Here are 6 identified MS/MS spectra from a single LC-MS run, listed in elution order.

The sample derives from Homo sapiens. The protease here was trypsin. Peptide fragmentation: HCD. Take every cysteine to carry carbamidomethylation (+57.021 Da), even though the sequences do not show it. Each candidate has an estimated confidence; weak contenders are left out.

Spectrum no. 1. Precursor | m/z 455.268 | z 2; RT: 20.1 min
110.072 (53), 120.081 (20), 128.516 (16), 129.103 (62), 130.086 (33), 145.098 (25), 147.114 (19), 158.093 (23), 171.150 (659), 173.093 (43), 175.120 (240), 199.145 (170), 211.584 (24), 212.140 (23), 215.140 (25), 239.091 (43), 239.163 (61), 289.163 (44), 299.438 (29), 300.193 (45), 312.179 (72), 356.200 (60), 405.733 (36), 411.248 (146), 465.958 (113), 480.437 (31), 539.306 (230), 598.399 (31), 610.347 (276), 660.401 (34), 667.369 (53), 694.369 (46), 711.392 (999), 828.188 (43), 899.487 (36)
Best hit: VVTAQVHR (prob. 99%)
Peak labels:
110.072 53 H immonium
120.081 20 ?
128.516 16 ?
129.103 62 ?
130.086 33 ?
145.098 25 TA-CO internal
147.114 19 ?
158.093 23 y1-NH3
171.150 659 a2
173.093 43 TA internal
175.120 240 y1
199.145 170 b2
211.584 24 ?
212.140 23 ?
215.140 25 ?
239.091 43 ?
239.163 61 ?
289.163 44 ?
299.438 29 ?
300.193 45 b3
312.179 72 y2
356.200 60 y6²⁺
405.733 36 y7²⁺
411.248 146 y3
465.958 113 ?
480.437 31 ?
539.306 230 y4
598.399 31 ?
610.347 276 y5
660.401 34 ?
667.369 53 ?
694.369 46 y6-NH3
711.392 999 y6
828.188 43 ?
899.487 36 ?

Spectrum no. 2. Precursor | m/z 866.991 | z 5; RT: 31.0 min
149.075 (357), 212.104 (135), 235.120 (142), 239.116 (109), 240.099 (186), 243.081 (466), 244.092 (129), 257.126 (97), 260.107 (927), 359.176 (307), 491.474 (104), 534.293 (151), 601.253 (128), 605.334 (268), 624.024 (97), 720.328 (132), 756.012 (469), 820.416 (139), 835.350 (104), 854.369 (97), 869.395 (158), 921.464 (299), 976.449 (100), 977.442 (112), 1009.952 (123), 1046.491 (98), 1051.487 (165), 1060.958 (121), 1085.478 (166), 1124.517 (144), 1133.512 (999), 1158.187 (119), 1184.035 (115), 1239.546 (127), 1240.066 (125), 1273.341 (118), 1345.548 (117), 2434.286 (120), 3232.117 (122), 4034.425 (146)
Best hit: MQVDQEEPHVEEQQQQTPAENKAESEEMETSQAGSKDK isolated at M+1 (prob. 90%)
Peak labels:
149.075 357 ?
212.104 135 ?
235.120 142 PH internal
239.116 109 ?
240.099 186 ?
243.081 466 b2-NH3
244.092 129 DQ internal
257.126 97 QQ internal
260.107 927 b2
359.176 307 b3
491.474 104 ?
534.293 151 y5
601.253 128 ?
605.334 268 y6
624.024 97 ?
720.328 132 y13²⁺
756.012 469 y21³⁺
820.416 139 y8
835.350 104 ?
854.369 97 b14²⁺
869.395 158 ?
921.464 299 y9
976.449 100 ?
977.442 112 ?
1009.952 123 ?
1046.491 98 ?
1051.487 165 ?
1060.958 121 ?
1085.478 166 ?
1124.517 144 y21-H2O²⁺
1133.512 999 y21²⁺
1158.187 119 ?
1184.035 115 y22²⁺
1239.546 127 y23-NH3²⁺
1240.066 125 ?
1273.341 118 ?
1345.548 117 ?
2434.286 120 ?
3232.117 122 ?
4034.425 146 ?

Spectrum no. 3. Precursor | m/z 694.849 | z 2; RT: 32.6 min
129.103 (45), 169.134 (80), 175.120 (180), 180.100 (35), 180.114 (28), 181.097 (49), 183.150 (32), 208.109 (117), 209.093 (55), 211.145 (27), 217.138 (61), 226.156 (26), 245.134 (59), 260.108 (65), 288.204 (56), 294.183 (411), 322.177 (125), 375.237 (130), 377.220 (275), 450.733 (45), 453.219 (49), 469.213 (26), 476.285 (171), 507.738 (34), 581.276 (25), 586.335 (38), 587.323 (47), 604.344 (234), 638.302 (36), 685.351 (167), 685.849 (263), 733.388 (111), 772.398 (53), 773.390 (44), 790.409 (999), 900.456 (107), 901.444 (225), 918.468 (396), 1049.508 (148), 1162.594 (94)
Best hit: Q(+0.98)PLMQGEQTSIR (prob. 99%)
Peak labels:
129.103 45 ?
169.134 80 ?
175.120 180 y1
180.100 35 ?
180.114 28 ?
181.097 49 ?
183.150 32 PL-CO internal
208.109 117 ?
209.093 55 b2-H2O
211.145 27 PL internal
217.138 61 LM-CO internal
226.156 26 ?
245.134 59 LM internal
260.108 65 MQ internal
288.204 56 y2
294.183 411 ?
322.177 125 b3-H2O
375.237 130 y3
377.220 275 ?
450.733 45 y8-H2O²⁺
453.219 49 b4-H2O
469.213 26 ?
476.285 171 y4
507.738 34 ?
581.276 25 b5-H2O
586.335 38 y5-H2O
587.323 47 y5-NH3
604.344 234 y5
638.302 36 b6-H2O
685.351 167 ?
685.849 263 p-H2O²⁺
733.388 111 y6
772.398 53 y7-H2O
773.390 44 ?
790.409 999 y7
900.456 107 y8-H2O
901.444 225 y8-NH3
918.468 396 y8
1049.508 148 y9
1162.594 94 y10

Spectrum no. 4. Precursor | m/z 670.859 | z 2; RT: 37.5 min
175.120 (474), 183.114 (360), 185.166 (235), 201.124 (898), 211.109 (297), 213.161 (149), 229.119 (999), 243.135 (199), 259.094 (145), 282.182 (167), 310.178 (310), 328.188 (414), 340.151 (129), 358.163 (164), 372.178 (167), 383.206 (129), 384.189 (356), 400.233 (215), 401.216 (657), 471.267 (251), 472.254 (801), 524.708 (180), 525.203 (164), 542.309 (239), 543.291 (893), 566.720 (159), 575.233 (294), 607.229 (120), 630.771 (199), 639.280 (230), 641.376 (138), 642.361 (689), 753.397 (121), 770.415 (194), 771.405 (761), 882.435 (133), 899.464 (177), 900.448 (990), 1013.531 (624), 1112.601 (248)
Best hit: EVVIEEVAAPQ(+0.98)R (prob. 99%)
Peak labels:
175.120 474 y1
183.114 360 ?
185.166 235 VI-CO internal
201.124 898 a2
211.109 297 b2-H2O
213.161 149 VI internal
229.119 999 b2
243.135 199 IE internal
259.094 145 EE internal
282.182 167 ?
310.178 310 b3-H2O
328.188 414 b3
340.151 129 EEV-H2O internal
358.163 164 EEV internal
372.178 167 IEE internal
383.206 129 y3-H2O
384.189 356 y3-NH3
400.233 215 ?
401.216 657 y3
471.267 251 ?
472.254 801 y4
524.708 180 ?
525.203 164 ?
542.309 239 ?
543.291 893 y5
566.720 159 ?
575.233 294 ?
607.229 120 ?
630.771 199 ?
639.280 230 ?
641.376 138 ?
642.361 689 y6
753.397 121 y7-H2O
770.415 194 ?
771.405 761 y7
882.435 133 y8-H2O
899.464 177 ?
900.448 990 y8
1013.531 624 y9
1112.601 248 y10

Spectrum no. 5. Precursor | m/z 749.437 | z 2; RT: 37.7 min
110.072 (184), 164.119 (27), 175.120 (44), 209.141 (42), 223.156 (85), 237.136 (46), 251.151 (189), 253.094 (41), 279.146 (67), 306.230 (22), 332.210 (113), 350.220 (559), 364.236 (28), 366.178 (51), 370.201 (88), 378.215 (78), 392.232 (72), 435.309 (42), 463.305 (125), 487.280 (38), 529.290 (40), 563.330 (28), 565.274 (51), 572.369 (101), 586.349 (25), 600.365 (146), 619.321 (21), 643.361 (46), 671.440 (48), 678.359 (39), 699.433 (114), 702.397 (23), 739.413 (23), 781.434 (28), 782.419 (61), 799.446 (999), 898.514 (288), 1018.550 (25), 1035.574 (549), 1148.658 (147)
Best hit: VIHLHVPSAAGLQR (prob. 99%)
Peak labels:
110.072 184 H immonium
164.119 27 ?
175.120 44 y1
209.141 42 HV-CO internal
223.156 85 IH-CO internal
237.136 46 HV internal
251.151 189 IH internal
253.094 41 ?
279.146 67 ?
306.230 22 ?
332.210 113 b3-H2O
350.220 559 b3
364.236 28 IHL internal
366.178 51 ?
370.201 88 ?
378.215 78 ?
392.232 72 ?
435.309 42 a4
463.305 125 b4
487.280 38 HLHV internal
529.290 40 ?
563.330 28 ?
565.274 51 ?
572.369 101 a5
586.349 25 ?
600.365 146 b5
619.321 21 ?
643.361 46 y12²⁺
671.440 48 a6
678.359 39 ?
699.433 114 b6
702.397 23 y7
739.413 23 ?
781.434 28 y8-H2O
782.419 61 y8-NH3
799.446 999 y8
898.514 288 y9
1018.550 25 y10-NH3
1035.574 549 y10
1148.658 147 y11

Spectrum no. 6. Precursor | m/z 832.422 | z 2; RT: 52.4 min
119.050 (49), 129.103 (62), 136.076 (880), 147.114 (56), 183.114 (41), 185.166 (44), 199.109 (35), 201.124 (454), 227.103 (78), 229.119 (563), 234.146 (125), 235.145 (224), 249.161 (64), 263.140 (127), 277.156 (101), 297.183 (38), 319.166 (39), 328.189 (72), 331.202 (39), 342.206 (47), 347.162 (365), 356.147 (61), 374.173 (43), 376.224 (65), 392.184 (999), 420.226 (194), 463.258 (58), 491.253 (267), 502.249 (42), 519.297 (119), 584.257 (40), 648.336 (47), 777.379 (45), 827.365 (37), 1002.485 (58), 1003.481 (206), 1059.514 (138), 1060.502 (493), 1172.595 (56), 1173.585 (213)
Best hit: DLYVLGPEEQ(+0.98)VWSK (prob. 99%)
Peak labels:
119.050 49 ?
129.103 62 y1-H2O
136.076 880 Y immonium
147.114 56 y1
183.114 41 ?
185.166 44 ?
199.109 35 PE-CO internal
201.124 454 a2
227.103 78 PE internal
229.119 563 b2
234.146 125 y2
235.145 224 YV-CO internal
249.161 64 LY-CO internal
263.140 127 YV internal
277.156 101 LY internal
297.183 38 ?
319.166 39 ?
328.189 72 ?
331.202 39 ?
342.206 47 ?
347.162 365 ?
356.147 61 PEE internal
374.173 43 b3-H2O
376.224 65 LYV internal
392.184 999 b3
420.226 194 y3
463.258 58 a4
491.253 267 b4
502.249 42 ?
519.297 119 y4
584.257 40 PEEQ(+0.98)V internal
648.336 47 y5
777.379 45 y6
827.365 37 ?
1002.485 58 ?
1003.481 206 y8
1059.514 138 ?
1060.502 493 y9
1172.595 56 ?
1173.585 213 y10